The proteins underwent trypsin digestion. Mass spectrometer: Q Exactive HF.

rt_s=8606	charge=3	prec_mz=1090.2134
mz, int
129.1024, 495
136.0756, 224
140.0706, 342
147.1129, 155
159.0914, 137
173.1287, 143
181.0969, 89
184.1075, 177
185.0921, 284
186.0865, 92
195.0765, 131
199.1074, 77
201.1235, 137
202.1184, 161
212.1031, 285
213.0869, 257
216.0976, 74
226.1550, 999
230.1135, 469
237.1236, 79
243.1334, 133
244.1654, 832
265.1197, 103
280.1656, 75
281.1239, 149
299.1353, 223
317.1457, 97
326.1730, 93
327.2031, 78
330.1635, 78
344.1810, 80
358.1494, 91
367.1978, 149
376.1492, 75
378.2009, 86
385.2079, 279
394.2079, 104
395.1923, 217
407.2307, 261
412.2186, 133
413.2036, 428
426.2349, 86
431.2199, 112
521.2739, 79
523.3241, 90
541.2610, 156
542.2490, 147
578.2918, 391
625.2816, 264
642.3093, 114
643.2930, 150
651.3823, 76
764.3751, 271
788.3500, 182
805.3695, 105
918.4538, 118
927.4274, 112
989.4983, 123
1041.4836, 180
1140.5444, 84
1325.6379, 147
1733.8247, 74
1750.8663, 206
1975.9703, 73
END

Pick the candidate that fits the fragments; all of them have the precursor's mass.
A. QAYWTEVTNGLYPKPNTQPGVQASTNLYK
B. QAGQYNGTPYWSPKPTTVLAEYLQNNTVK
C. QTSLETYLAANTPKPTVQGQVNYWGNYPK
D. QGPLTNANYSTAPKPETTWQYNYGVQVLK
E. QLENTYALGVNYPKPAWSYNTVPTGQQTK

It's C: QTSLETYLAANTPKPTVQGQVNYWGNYPK.

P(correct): 0.99
Matched peaks: y_1-H2O 129.1024, Imm-Y 136.0756, y_1 147.1129, Imm-W 159.0914, internal-SL-CO 173.1287, internal-TP-H2O 181.0969, internal-AN 186.0865, internal-TP 199.1074, internal-SL 201.1235, a_2 202.1184, b_2-H2O 212.1031, b_2-NH3 213.0869, internal-NT 216.0976, y_2-H2O 226.1550, b_2 230.1135, internal-TY-CO 237.1236, internal-LE 243.1334, y_2 244.1654, internal-TY 265.1197, b_3-H2O 299.1353, b_3 317.1457, internal-LET-H2O 326.1730, internal-TPK 327.2031, internal-SLE 330.1635, internal-LET 344.1810, internal-WGN 358.1494, internal-TYL 378.2009, y_3 407.2307, b_4-H2O 412.2186, b_4-NH3 413.2036, internal-PTVQ 426.2349, y_4 521.2739, internal-PKPTV 523.3241, b_5-H2O 541.2610, b_5-NH3 542.2490, y_5 578.2918, b_6-H2O 642.3093, b_6-NH3 643.2930, internal-PKPTVQ 651.3823, y_6 764.3751, b_7-H2O 805.3695, b_8-H2O 918.4538, y_7 927.4274, b_9-H2O 989.4983, y_8 1041.4836, y_9 1140.5444, y_11 1325.6379, y_15-NH3 1733.8247, y_15 1750.8663, y_17 1975.9703